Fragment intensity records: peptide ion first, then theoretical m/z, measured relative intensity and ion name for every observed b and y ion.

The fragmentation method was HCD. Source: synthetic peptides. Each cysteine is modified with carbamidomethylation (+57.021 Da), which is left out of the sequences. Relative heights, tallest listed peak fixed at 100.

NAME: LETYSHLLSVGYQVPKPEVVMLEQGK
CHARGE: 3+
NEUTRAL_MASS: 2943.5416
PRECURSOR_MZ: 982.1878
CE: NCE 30
No.	mz	abundance	Ion
1	147.113	15.03	y1+
2	204.134	36.04	y2+
3	243.134	31.32	b2+
4	332.193	26.34	y3+
5	344.182	14.34	b3+
6	461.235	21.18	y4+
7	479.256	2.52	b8++
8	565.300	14.61	y10++
9	574.320	19.97	y5+
10	600.817	2.28	b11++
11	629.347	4.25	y11++
12	677.874	32.74	y12++
13	682.348	3.05	b12++
14	705.360	24.85	y6+
15	727.408	4.45	y13++
16	731.336	27.08	b6+
17	746.378	4.48	b13++
18	795.912	3.42	b14++
19	804.428	15.54	y7+
20	844.420	48.68	b7+
21	872.969	3.14	y15++
22	901.479	26.64	y16++
23	903.497	10.97	y8+
24	951.014	13.64	y17++
25	957.504	49.22	b8+
26	994.530	22.77	y18++
27	1032.539	7.91	y9+
28	1044.536	17.80	b9+
29	1051.072	31.45	y19++
30	1107.614	26.34	y20++
31	1120.602	3.75	b20++
32	1129.592	100.00	y10+
33	1143.604	17.94	b10+
34	1176.143	15.93	y21++
35	1200.626	23.73	b11+
36	1219.659	10.61	y22++
37	1257.687	8.72	y11+
38	1354.740	93.21	y12+
39	1363.689	17.10	b12+
40	1453.808	10.76	y13+
41	1491.748	24.29	b13+
42	1590.816	31.49	b14+
END

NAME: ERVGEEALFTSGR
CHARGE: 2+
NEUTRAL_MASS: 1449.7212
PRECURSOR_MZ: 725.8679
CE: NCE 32
No.	mz	abundance	Ion
1	175.119	15.19	y1+
2	232.140	4.75	y2+
3	286.151	16.13	b2+
4	319.172	5.55	y3+
5	385.219	1.82	b3+
6	386.185	1.29	b7++
7	420.220	8.16	y4+
8	442.241	1.52	b4+
9	442.727	1.46	b8++
10	567.289	15.32	y5+
11	571.283	12.19	b5+
12	583.296	1.18	y11++
13	661.347	100.00	y12++
14	680.373	9.36	y6+
15	700.326	14.32	b6+
16	751.410	30.08	y7+
17	771.363	10.61	b7+
18	880.452	23.52	y8+
19	884.447	17.00	b8+
20	1009.495	3.61	y9+
21	1031.516	13.11	b9+
22	1066.516	29.57	y10+
23	1132.563	5.56	b10+
24	1165.585	26.95	y11+
25	1219.595	1.72	b11+
26	1276.617	7.04	b12+
END

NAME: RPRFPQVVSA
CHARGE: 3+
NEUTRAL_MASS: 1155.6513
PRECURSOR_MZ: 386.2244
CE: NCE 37
No.	mz	abundance	Ion
1	177.087	28.61	y2+
2	205.635	3.32	b3++
3	254.161	2.19	b2+
4	279.169	8.89	b4++
5	327.695	9.39	b5++
6	391.725	100.00	b6++
7	410.262	1.91	b3+
8	441.259	23.41	b7++
9	490.793	5.75	b8++
10	534.309	0.73	b9++
11	557.331	0.91	b4+
12	782.442	13.10	b6+
13	881.510	4.41	b7+
14	980.579	0.82	b8+
END

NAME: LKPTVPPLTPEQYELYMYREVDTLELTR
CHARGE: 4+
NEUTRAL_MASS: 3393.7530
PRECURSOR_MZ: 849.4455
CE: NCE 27
No.	mz	abundance	Ion
1	175.119	3.53	y1+
2	242.186	1.71	b2+
3	389.251	2.82	y3+
4	440.287	1.43	b4+
5	474.300	11.47	b9++
6	518.293	1.59	y4+
7	522.826	1.39	b10++
8	539.355	1.96	b5+
9	587.348	1.91	b11++
10	616.336	1.31	y10++
11	631.377	1.33	y5+
12	636.408	0.93	b6+
13	651.377	2.04	b12++
14	697.867	5.86	y11++
15	732.425	9.09	y6+
16	732.909	1.57	b13++
17	733.461	11.90	b7+
18	763.388	7.81	y12++
19	784.379	1.21	y18+++
20	797.430	1.29	b14++
21	816.730	100.00	y19+++
22	844.919	18.40	y13++
23	847.452	5.38	y7+
24	901.461	13.88	y14++
25	920.458	6.57	y22+++
26	935.503	1.54	b16++
27	947.592	40.65	b9+
28	965.983	19.64	y15++
29	1040.538	1.89	b26+++
30	1047.514	24.06	y16++
31	1075.563	2.40	y9+
32	1111.544	19.34	y17++
33	1173.688	1.98	b11+
34	1176.065	11.30	y18++
35	1224.591	76.90	y19++
END

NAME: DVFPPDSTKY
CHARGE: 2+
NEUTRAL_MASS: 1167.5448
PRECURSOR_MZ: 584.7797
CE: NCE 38
No.	mz	abundance	Ion
1	182.081	54.64	y1+
2	215.103	44.38	b2+
3	310.176	10.52	y2+
4	355.671	7.33	y6++
5	362.171	1.41	b3+
6	404.198	32.57	y7++
7	411.224	3.65	y3+
8	556.277	1.19	b5+
9	613.283	7.06	y5+
10	671.304	1.49	b6+
11	710.336	56.88	y6+
12	807.388	100.00	y7+
13	954.457	8.33	y8+
END

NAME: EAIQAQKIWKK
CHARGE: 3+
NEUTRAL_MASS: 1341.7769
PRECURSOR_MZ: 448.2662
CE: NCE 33
No.	mz	abundance	Ion
1	147.113	100.00	y1+
2	201.087	16.41	b2+
3	275.208	60.01	y2+
4	351.737	13.98	y5++
5	415.766	12.93	y6++
6	451.285	90.62	y7++
7	461.287	96.24	y3+
8	515.314	51.03	y8++
9	571.856	35.86	y9++
10	574.371	64.55	y4+
11	607.374	12.12	y10++
12	702.466	73.34	y5+
13	830.525	32.03	y6+
14	901.562	58.11	y7+
15	1029.620	6.09	y8+
END

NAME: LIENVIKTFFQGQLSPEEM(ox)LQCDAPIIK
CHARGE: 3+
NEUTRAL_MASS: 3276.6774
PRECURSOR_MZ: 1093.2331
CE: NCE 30
No.	mz	abundance	Ion
1	147.113	18.79	y1+
2	227.175	35.99	b2+
3	260.197	21.52	y2+
4	356.218	10.57	b3+
5	470.261	15.98	b4+
6	470.334	82.32	y4+
7	541.371	32.93	y5+
8	569.329	39.14	b5+
9	656.398	14.37	y6+
10	682.413	15.09	b6+
11	759.919	11.65	b13++
12	780.376	100.00	y13++
13	816.428	38.72	y7+
14	823.892	34.23	y14++
15	944.487	22.17	y8+
16	1037.546	21.95	b18++
17	1057.571	30.32	y9+
18	1204.606	12.27	y10+
19	1559.744	66.41	y13+
20	1582.804	11.71	y27++
21	1631.916	13.43	b14+
22	1646.776	18.64	y14+
23	1718.948	15.66	b15+
END

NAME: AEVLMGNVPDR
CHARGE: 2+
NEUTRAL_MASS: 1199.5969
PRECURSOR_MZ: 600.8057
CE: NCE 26
No.	mz	abundance	Ion
1	175.119	6.40	y1+
2	201.087	52.00	b2+
3	300.155	64.26	b3+
4	387.199	42.63	y3+
5	394.690	5.38	y7++
6	413.239	26.98	b4+
7	451.232	7.60	y8++
8	486.267	9.00	y4+
9	500.766	9.59	y9++
10	544.280	8.24	b5+
11	657.331	95.51	y6+
12	715.344	1.80	b7+
13	788.372	100.00	y7+
14	814.413	6.04	b8+
15	901.456	60.74	y8+
16	1000.524	19.60	y9+
END

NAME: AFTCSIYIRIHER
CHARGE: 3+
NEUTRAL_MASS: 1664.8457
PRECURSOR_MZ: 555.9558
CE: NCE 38
No.	mz	abundance	Ion
1	175.119	39.28	y1+
2	219.113	17.93	b2+
3	304.162	6.15	y2+
4	320.160	2.92	b3+
5	355.706	2.07	y5++
6	412.248	3.27	y6++
7	441.220	6.51	y3+
8	493.780	17.22	y7++
9	550.322	12.79	y8++
10	554.305	8.43	y4+
11	593.838	55.76	y9++
12	673.854	59.81	y10++
13	710.406	1.17	y5+
14	724.377	100.00	y11++
15	797.912	5.88	y12++
16	823.490	0.61	y6+
17	986.553	1.32	y7+
18	1186.669	0.77	y9+
END